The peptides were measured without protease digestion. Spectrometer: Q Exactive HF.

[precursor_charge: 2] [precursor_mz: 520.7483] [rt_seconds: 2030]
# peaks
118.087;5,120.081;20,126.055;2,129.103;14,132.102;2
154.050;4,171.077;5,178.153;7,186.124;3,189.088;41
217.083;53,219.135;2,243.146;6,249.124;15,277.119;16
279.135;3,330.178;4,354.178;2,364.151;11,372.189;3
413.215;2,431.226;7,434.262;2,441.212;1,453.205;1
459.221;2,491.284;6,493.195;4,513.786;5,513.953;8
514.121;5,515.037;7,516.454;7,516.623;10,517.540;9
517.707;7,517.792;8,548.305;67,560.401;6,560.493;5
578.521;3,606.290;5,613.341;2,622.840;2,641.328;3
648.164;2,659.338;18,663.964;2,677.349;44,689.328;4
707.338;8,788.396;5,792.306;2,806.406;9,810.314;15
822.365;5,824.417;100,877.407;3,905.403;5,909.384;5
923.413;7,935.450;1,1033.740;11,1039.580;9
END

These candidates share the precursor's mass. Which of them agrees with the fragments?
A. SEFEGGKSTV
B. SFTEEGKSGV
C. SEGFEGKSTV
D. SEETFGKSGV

A. A count of matched b and y ions gives 12 for A, 2 for B, 8 for C and 4 for D.

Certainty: very high, 99%
Assignments: y_1 at 118.087, F immonium at 120.081, int. GK at 186.124, a_2 at 189.088, b_2 at 217.083, y_2 at 219.135, int. GGK at 243.146, int. EF-CO at 249.124, int. EF at 277.119, int. GGKS at 330.178, b_3 at 364.151, int. EGGK at 372.189, y_4 at 434.262, b_9-H2O^2 at 453.205, y_5 at 491.284, b_4 at 493.195, y_6 at 548.305, y_7-H2O at 659.338, y_7 at 677.349, y_8-H2O at 806.406, b_8 at 822.365, y_8 at 824.417, b_9-H2O at 905.403, b_9 at 923.413, y_9-H2O at 935.450